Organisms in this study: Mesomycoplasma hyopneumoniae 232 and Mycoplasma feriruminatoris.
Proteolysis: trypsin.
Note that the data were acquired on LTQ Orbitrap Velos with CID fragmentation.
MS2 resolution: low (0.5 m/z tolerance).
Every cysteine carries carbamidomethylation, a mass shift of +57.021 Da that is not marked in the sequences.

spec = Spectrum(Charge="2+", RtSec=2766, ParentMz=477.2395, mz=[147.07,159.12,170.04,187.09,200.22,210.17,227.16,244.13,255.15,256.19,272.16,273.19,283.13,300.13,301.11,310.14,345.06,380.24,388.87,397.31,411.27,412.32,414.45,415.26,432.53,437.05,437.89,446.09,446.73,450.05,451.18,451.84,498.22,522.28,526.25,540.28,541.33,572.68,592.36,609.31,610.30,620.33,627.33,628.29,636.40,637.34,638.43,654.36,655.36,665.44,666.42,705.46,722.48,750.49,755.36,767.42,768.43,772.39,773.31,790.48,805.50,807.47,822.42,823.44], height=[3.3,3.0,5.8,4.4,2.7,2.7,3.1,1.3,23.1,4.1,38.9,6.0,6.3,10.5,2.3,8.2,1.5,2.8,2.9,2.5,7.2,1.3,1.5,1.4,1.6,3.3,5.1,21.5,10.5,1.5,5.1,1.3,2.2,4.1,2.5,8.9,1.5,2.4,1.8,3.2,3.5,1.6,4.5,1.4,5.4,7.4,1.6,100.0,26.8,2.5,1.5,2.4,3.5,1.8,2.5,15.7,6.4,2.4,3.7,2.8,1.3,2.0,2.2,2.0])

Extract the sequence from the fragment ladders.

Since the precursor at m/z 477.2395 has charge 2+, its neutral mass is 952.464 Da.

The y-ion series, read from the C-terminus, with a start of 19.018 (water plus a proton):
y1 147.07: +128.05 = K/Q
y2 310.14: +163.07 = Y
y3 411.27: +101.13 = T
y4 540.28: +129.01 = E
y5 654.36: +114.08 = N
y6 767.42: +113.06 = L/I
What remains between the final y ion and the whole peptide (MH+)? 186.05 = W

b series from the N-terminal end, starting value H+ (1.007):
b2 300.13: +299.12 = maybe L/I + W; order not shown
b ion 807.47: +507.34 = a stretch of undetermined residues
Last b ion to MH+ minus water: 127.99 = K/Q

Matched to WINETYK, 952.465 Da calc. Note that the steps do not separate L from I or K from Q.

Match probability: 0.99
Interpreted peaks:
- y1, 147.07
- a2, 272.16
- b2, 300.13
- y2, 310.14
- b3-NH3, 397.31
- y3, 411.27
- y3 iso1, 412.32
- y4-H2O, 522.28
- b4-NH3, 526.25
- y4, 540.28
- y4 iso1, 541.33
- b5-NH3, 627.33
- b5-NH3 iso1, 628.29
- y5-H2O, 636.40
- y5-NH3, 637.34
- y5-NH3 iso1, 638.43
- y5, 654.36
- y5 iso1, 655.36
- y6, 767.42
- y6 iso1, 768.43
- b6, 807.47